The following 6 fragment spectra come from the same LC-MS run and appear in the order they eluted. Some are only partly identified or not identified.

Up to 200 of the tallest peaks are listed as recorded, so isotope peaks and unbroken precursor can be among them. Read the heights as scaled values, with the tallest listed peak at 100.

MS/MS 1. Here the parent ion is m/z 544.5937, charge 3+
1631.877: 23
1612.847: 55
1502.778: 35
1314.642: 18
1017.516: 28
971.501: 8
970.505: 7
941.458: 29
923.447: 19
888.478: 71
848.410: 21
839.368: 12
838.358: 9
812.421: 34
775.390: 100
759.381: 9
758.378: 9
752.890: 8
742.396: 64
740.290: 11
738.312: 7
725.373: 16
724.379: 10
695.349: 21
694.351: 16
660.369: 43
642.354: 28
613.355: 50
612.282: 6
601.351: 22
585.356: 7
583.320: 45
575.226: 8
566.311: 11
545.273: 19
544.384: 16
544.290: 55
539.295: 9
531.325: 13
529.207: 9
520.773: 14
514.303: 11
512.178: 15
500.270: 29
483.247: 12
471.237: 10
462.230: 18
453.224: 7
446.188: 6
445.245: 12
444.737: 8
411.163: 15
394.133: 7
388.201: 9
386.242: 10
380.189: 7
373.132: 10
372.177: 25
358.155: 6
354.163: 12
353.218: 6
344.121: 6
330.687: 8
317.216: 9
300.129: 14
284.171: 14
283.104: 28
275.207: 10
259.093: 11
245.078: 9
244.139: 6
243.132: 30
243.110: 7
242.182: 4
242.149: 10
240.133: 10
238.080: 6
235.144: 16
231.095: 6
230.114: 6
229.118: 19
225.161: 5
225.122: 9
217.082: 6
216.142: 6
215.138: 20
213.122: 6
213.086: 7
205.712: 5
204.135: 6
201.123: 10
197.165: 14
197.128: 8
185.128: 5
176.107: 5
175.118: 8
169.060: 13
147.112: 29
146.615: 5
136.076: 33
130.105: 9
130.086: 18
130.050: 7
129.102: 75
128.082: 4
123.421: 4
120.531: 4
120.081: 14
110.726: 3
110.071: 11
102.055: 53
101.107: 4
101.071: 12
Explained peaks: none made
Peptide candidates: no confident match

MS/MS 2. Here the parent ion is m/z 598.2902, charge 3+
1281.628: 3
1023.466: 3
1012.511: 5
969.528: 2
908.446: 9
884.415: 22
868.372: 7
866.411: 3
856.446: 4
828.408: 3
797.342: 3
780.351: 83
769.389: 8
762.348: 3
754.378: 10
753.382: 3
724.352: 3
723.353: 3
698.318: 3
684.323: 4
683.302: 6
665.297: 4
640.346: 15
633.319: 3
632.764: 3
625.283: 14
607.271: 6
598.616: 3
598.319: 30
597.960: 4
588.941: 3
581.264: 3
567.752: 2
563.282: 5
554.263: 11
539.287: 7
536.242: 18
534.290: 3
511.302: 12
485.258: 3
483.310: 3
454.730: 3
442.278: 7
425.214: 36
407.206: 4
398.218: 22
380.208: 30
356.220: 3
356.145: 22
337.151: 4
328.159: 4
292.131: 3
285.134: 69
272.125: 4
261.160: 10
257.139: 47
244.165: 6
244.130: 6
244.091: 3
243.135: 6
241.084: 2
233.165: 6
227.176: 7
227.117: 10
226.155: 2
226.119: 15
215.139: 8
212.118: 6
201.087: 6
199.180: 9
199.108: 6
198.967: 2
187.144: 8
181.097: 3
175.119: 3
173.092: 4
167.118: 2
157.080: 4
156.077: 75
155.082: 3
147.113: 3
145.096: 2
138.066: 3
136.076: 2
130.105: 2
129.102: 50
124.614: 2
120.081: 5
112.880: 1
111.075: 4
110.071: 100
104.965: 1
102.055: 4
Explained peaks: none made
Peptide candidates: none found

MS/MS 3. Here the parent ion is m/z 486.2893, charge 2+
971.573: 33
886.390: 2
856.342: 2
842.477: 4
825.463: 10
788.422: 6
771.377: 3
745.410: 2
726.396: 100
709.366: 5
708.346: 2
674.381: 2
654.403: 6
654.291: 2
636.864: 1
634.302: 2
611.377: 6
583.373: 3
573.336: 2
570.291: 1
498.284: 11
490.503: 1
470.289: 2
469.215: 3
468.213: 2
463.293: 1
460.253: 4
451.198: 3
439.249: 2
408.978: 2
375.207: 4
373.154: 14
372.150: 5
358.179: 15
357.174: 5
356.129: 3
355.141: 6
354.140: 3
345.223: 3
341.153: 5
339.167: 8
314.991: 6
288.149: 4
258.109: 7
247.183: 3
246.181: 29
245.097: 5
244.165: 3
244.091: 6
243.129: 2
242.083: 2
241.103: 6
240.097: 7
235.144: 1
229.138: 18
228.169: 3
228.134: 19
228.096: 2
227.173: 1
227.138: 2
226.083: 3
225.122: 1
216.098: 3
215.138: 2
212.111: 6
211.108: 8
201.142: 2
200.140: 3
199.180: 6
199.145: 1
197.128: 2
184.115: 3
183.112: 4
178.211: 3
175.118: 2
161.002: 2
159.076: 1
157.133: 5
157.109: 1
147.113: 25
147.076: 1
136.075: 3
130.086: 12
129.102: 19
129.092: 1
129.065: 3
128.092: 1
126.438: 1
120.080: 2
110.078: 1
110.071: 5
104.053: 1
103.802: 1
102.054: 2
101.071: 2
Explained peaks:
147.113 y(1) +K
246.181 y(2) +V
288.149 b(2) +RM
498.284 b(4) +PL
726.396 b(6) +LD
825.463 b(7) +V
129.102 y(1)-H2O
130.086 y(1)-NH3
228.169 y(2)-H2O
709.366 b(6)-NH3
470.289 a(4)
971.573 parent
104.053 M immonium
247.183 y(2) iso1
Peptide candidates:
1) RMPLLDVK | 85%
2) anything else | 15%
Theoretical neutral mass: 970.5634 Da | Order not fixed by the main ion series: R1-M2, P3-L4, L5-D6

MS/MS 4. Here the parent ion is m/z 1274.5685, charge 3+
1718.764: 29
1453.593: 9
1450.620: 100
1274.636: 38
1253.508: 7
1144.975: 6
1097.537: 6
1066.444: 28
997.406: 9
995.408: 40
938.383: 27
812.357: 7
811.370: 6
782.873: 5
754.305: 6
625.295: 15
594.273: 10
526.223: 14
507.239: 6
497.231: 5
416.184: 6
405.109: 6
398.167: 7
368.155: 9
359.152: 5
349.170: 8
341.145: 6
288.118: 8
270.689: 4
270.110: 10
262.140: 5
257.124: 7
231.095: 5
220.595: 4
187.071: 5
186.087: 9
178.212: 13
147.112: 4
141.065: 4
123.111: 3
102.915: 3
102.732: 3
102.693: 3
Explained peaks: none made
Peptide candidates: not identified

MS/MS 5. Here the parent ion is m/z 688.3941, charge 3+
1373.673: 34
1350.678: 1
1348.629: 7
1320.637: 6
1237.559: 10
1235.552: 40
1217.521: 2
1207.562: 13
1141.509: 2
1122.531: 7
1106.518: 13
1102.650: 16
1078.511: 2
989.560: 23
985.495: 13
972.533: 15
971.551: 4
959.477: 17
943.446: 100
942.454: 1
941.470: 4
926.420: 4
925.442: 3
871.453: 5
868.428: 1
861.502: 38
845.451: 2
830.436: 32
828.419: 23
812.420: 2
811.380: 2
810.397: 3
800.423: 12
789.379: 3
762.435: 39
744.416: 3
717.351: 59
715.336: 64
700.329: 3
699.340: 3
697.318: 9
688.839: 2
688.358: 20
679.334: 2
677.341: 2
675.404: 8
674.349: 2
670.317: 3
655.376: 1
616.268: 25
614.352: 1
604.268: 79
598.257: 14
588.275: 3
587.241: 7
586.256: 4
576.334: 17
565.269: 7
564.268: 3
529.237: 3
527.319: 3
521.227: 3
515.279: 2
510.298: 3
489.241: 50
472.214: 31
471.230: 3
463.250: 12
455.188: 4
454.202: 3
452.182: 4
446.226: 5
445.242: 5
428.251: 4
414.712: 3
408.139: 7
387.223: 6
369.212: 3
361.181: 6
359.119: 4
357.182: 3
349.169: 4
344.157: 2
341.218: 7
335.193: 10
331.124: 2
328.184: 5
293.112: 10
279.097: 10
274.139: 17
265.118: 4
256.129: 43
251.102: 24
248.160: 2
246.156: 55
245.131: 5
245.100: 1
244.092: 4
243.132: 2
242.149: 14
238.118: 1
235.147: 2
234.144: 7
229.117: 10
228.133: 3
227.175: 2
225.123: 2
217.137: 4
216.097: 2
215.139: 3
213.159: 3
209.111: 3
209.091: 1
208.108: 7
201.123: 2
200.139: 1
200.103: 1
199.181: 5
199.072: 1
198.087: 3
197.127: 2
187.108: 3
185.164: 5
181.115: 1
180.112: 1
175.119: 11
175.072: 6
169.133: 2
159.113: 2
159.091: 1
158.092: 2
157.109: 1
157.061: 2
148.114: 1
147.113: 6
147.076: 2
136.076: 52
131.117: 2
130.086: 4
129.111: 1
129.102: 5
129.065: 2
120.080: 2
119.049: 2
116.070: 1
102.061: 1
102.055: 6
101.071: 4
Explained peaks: none made
Peptide candidates: unassigned

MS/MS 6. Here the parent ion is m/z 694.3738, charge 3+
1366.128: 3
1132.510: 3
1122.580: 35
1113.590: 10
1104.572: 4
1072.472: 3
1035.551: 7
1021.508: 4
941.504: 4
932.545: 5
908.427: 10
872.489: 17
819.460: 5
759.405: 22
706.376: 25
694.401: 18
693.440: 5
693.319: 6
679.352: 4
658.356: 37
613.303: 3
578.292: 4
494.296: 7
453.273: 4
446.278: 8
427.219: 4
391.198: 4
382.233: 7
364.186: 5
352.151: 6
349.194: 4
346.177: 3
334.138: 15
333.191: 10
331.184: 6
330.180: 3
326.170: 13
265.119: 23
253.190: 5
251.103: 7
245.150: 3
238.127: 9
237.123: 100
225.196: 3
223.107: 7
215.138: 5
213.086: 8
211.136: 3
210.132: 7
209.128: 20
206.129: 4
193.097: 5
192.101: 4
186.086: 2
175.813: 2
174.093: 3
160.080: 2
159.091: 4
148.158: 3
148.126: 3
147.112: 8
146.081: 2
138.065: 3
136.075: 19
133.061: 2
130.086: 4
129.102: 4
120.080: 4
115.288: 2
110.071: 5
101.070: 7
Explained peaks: none made
Peptide candidates: unidentified

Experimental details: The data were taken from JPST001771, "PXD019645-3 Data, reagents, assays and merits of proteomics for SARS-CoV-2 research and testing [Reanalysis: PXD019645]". The study provides deep proteomes of cell line models used in SARS-CoV-2 research (Calu-3, Caco-2, ACE2-transfected A549, Vero E6) and follows proteome changes upon SARS-CoV-2 infection of Vero E6 cells. It also builds spectral libraries for DIA and PRM assays of viral proteins. Conditions of this sample: material: cells. The proteins underwent trypsin digestion. Tandem mass spectra were obtained on Orbitrap Fusion Lumos.